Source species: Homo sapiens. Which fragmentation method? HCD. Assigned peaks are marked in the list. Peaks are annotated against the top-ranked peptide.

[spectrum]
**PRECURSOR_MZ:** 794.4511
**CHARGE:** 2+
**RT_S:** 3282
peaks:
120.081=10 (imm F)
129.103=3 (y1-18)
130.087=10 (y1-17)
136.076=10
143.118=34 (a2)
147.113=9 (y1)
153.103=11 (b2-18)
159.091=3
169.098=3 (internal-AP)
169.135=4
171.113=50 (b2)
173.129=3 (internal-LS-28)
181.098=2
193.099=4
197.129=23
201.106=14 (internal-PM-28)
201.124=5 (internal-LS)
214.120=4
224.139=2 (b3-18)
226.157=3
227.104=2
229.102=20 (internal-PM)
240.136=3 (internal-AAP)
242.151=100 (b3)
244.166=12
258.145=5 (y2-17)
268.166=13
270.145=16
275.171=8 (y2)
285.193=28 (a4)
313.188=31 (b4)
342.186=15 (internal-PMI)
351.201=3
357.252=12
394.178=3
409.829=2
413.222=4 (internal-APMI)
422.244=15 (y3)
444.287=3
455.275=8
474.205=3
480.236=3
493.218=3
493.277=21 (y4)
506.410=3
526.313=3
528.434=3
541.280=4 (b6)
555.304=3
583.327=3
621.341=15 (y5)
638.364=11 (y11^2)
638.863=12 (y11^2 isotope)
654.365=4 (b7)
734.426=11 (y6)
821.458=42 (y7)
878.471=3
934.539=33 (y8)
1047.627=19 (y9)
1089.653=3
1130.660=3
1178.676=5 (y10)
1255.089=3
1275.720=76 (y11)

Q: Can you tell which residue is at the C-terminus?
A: K (lysine).

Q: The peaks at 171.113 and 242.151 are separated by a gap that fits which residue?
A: The spacing of 71.038 matches alanine (A), whose residue mass is 71.037.

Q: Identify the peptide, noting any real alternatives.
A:
* AVAAPMILSLQAFQK (almost certain)

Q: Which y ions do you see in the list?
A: y1, y2, y3, y4, y5, y6, y7, y8, y9, y10 and y11.